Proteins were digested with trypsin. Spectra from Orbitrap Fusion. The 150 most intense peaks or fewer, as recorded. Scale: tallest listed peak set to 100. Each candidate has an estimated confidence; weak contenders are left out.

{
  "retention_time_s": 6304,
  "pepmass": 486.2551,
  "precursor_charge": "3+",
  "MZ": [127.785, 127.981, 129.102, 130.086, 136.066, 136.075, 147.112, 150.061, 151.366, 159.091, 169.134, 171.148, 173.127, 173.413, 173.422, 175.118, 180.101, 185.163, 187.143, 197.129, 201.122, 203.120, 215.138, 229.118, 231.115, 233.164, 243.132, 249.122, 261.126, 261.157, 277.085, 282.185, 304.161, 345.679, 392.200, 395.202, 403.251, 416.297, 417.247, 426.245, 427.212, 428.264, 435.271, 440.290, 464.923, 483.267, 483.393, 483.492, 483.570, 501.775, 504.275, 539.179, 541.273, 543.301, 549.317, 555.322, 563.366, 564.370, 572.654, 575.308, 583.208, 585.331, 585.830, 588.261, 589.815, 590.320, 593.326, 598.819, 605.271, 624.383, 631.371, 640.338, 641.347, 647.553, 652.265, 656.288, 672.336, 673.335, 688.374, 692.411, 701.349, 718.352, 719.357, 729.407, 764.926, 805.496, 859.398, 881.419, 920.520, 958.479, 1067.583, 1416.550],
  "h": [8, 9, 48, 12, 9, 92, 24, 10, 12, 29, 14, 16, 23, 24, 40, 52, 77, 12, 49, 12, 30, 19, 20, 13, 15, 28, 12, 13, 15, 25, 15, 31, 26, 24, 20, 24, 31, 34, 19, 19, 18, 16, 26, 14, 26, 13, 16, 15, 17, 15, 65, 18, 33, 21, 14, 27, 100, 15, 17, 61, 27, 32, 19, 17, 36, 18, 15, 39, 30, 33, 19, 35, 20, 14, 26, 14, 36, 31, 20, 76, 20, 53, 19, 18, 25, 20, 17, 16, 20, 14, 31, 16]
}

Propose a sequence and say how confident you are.
  LM[+15.9949]EFDLEFIRK (confident)

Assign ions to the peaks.
129.102	y1-H2O
130.086	y1-NH3
147.112	y1
197.129	b2-CH4SO
261.126	b2
282.185	y4^2+
403.251	y6^2+
416.297	y3
464.923	parent-CH4SO^3+
539.179	M[+15.9949]EFD internal
563.366	y4
564.370	y4 iso1
589.815	y9-H2O^2+
590.320	y9-H2O^2+ iso1
598.819	y9^2+
640.338	y10-CH4SO^2+
652.265	b5
672.336	y10^2+
692.411	y5
701.349	b6-CH4SO
805.496	y6
920.520	y7
1067.583	y8

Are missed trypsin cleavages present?
Yes, 1: after R10.

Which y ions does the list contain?
y1, y3, y4, y5, y6, y7, y8, y9 and y10.

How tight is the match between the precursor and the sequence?
Calculated m/z: 486.2550; error: +0.2 ppm.

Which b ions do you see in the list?
b2 and b5.